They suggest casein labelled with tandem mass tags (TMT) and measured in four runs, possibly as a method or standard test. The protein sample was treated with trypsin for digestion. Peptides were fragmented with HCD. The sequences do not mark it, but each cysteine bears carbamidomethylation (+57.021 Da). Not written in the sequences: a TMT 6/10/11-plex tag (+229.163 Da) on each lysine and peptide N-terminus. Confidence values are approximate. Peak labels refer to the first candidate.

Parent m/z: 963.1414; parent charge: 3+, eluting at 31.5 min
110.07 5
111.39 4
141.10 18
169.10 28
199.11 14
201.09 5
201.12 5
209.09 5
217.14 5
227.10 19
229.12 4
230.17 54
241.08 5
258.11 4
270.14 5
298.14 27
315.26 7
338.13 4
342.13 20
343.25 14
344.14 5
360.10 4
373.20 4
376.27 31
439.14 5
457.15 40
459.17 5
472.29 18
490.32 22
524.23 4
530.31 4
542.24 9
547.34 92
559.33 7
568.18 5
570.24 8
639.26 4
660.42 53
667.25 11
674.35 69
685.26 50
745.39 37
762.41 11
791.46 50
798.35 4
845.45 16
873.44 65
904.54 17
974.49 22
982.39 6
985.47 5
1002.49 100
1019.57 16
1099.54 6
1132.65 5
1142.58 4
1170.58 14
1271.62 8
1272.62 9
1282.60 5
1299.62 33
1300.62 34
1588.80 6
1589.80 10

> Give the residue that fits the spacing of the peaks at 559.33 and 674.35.
It works out to 115.02, which fits aspartate (D) (residue mass 115.03).

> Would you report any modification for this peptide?
No modification to report.

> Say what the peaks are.
376.27: y(1); 490.32: y(2); 547.34: y(3); 660.42: y(4); 791.46: y(5); 904.54: y(6); 1019.57: y(7); 1132.65: y(8); 1588.80: y(12); 343.25: b(1); 472.29: b(2); 559.33: b(3); 674.35: b(4); 745.39: b(5); 873.44: b(6); 1002.49: b(7); 1099.54: b(8); 1170.58: b(9); 1299.62: b(10); 530.31: y(3)-NH3; 985.47: b(7)-NH3; 315.26: a(1); 845.45: a(6); 974.49: a(7); 1142.58: a(9); 1271.62: a(10); 141.10: int. PA-CO; 169.10: int. PA; 199.11: int. EP-CO; 201.09: int. AE; 201.12: int. DL-CO; 209.09: int. EP-H2O; 227.10: int. EP; 229.12: int. DL; 258.11: int. QE; 298.14: int. EPA; 342.13: int. PED; 344.14: int. DDL; 360.10: int. EDD; 457.15: int. PEDD; 459.17: int. DDLD; 524.23: int. PAEPE; 570.24: int. PEDDL; 639.26: int. PAEPED; 685.26: int. PEDDLD; 230.17: whole tag; 1272.62: a(10)+i; 1300.62: b(10)+i; 1589.80: y(12)+i

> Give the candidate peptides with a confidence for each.
1) IESDAQEPAEPEDDLDIMLGNK - very high, 99%

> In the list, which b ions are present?
b1, b2, b3, b4, b5, b6, b7, b8, b9 and b10.

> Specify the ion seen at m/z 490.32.
Assignment for m/z 490.32: y(2), i.e. the last 2 residues (NK), charge 1+.

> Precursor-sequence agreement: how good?
Calculated m/z: 963.1476; error: -6.5 ppm.